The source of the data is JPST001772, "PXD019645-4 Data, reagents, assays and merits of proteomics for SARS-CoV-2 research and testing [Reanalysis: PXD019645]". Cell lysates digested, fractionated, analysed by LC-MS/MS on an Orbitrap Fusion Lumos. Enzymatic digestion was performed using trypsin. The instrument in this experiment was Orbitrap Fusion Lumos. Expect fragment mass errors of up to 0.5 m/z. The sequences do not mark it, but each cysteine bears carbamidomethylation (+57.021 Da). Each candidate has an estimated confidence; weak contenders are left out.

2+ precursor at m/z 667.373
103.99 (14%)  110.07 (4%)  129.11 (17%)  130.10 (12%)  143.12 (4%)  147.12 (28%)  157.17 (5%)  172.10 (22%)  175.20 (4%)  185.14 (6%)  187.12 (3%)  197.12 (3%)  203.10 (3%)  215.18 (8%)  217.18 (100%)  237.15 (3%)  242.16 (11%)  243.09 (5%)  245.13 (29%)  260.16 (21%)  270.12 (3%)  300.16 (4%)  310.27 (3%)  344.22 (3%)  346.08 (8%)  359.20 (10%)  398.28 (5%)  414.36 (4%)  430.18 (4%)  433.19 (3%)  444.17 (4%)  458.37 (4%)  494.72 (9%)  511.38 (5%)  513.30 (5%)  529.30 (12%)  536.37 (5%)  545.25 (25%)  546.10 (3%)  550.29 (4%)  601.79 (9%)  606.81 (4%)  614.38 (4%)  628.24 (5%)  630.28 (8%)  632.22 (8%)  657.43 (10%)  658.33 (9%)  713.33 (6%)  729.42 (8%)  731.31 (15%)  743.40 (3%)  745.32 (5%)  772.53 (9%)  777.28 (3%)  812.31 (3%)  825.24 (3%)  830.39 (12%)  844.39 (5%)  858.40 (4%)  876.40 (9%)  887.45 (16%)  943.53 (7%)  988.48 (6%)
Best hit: MLTTDDKAVVLK
Probability: 99%
PTMs: none; Elemental formula: C58H104N14O19S; Calculated mass: 1332.7323 Da; Matched intensity: 57%; Cleavages seen: 11 of 11; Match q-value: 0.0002; Measured neutral mass: 1332.731 Da; Residues the ladder does not order: none
Fragment annotation: 129.11 y1-H2O, 147.12 y1, 217.18 a2, 242.16 y2-H2O, 245.13 b2, 260.16 y2, 346.08 b3, 359.20 y3, 458.37 y4, 494.72 y9++, 511.38 y5-H2O, 529.30 y5, 545.25 y10++, 601.79 y11++, 657.43 y6, 772.53 y7, 858.40 b8-H2O, 876.40 b8, 887.45 y8, 988.48 y9